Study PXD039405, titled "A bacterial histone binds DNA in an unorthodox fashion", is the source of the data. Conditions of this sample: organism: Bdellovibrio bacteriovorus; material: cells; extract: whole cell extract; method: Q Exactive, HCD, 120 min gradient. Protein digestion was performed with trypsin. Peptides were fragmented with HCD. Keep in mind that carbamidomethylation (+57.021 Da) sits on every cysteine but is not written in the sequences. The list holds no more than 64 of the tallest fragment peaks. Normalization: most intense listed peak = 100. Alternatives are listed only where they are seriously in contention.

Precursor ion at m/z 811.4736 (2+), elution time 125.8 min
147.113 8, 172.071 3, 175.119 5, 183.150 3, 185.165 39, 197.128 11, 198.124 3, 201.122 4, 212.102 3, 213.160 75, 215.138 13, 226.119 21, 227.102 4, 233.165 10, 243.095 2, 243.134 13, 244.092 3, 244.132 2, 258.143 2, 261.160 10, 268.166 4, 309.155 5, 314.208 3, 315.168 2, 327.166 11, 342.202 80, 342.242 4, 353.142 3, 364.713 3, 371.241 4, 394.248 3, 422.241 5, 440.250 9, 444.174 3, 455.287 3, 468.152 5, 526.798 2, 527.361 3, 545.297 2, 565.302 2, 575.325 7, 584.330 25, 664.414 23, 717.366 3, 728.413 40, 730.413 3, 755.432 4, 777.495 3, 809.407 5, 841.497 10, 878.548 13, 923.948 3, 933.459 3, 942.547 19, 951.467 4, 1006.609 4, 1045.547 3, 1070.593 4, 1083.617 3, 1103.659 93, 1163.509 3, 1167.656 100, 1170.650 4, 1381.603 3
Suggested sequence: VLEIPQTLPM[Oxidation]LPVR (prob. 99%)
Modifications: oxidation on M10 | Molecular formula: C74H128N18O20S | Explained intensity: 82% | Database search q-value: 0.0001 | Taxon: Bdellovibrio bacteriovorus | Neutral mass: 1620.933 Da | Residues whose order the peaks leave open: V1-L2, P5-Q6, P9-L11, P12-V13
Assigned peaks:
175.119: y1
185.165: a2
197.128: internal-PV
198.124: internal-PQ-CO
213.160: b2
215.138: internal-TL
226.119: internal-PQ
243.134: internal-LE
309.155: internal-PQT-H2O
314.208: a3
327.166: internal-PQT
342.202: b3
371.241: y3
440.250: internal-IPQT
455.287: b4
526.798: y9-H2O^2+
575.325: y10-H2O^2+
584.330: y10^2+
664.414: y6-CH4SO
728.413: y6
777.495: y7-CH4SO
841.497: y7
878.548: y8-CH4SO
942.547: y8
1006.609: y9-CH4SO
1103.659: y10-CH4SO
1167.656: y10